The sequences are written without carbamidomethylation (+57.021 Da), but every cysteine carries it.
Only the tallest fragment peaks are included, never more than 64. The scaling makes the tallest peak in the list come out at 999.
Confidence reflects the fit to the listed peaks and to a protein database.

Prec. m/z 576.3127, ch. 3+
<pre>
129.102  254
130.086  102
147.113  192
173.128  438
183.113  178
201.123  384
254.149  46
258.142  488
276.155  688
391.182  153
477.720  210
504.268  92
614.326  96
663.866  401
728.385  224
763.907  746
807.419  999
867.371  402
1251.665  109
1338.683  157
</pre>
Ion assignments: [(147.113, "y1 +K"), (276.155, "y2 +E"), (391.182, "y3 +D"), (504.268, "y4 +I"), (614.326, "y10++"), (663.866, "y11++ +V"), (728.385, "y12++ +E"), (763.907, "y13++ +A"), (807.419, "y14++ +S"), (201.123, "b2 +LS"), (129.102, "y1-H2O"), (130.086, "y1-NH3"), (258.142, "y2-H2O"), (183.113, "b2-H2O"), (254.149, "b3-H2O"), (173.128, "a2")]
Rank 1: LSAEVEDRPLIIDEK
Certainty: 0.99
Other possibilities: none in contention
Formula: C75H127N19O27
Theoretical neutral mass: 1725.9149 Da
Precursor mass error: +0.8 ppm
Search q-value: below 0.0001
Protein's organism: Pseudomonas putida
Order not fixed by the main ion series: E6-I11

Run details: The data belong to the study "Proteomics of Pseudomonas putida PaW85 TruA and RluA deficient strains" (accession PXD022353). The specimen is from Pseudomonas putida KT2440. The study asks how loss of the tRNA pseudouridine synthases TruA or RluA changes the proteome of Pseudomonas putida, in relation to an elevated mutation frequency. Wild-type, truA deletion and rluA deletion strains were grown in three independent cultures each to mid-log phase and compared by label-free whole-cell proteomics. The sample: strain: PaW85 (KT2440 isogenic); material: whole cells; genotype: rluA deletion; medium: M9 glucose + casamino acids; time: mid-log phase. Digestion of the proteins employed trypsin. The mass spectrometer used for acquisition was LTQ Orbitrap XL.